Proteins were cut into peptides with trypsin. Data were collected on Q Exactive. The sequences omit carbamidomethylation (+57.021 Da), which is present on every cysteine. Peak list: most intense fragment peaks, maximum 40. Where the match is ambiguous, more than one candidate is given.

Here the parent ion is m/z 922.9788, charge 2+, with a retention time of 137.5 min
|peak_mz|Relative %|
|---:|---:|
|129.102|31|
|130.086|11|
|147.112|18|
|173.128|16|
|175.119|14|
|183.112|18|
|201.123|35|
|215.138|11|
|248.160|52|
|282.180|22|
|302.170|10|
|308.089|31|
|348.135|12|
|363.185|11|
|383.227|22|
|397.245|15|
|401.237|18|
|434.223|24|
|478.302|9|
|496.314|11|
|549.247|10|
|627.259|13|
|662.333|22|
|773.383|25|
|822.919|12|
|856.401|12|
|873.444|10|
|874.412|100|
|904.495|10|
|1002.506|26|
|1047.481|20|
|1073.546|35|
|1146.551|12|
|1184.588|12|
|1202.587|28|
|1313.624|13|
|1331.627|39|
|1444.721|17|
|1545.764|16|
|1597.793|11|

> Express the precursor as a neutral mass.
Evaluating 2 × (m/z − 1.00728) gives 1843.943 Da.

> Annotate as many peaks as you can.
147.112 y1, 248.160 y2, 363.185 y3, 434.223 y4, 549.247 y5, 662.333 y6, 874.412 y8, 1002.506 y9, 1073.546 y10, 1202.587 y11, 1331.627 y12, 1444.721 y13, 1545.764 y14, 773.383 y14++, 822.919 y15++, 873.444 y16++, 201.123 b2, 401.237 b4, 1597.793 b15, 129.102 y1-H2O, 130.086 y1-NH3, 856.401 y8-H2O, 1313.624 y12-H2O, 183.112 b2-H2O, 282.180 b3-H2O, 383.227 b4-H2O, 496.314 b5-H2O, 173.128 a2, 215.138 internal-TL, 302.170 internal-TVT, 627.259 internal-PDLDAD

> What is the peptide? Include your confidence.
1. VTVTLEEAKPDLDADTK 99%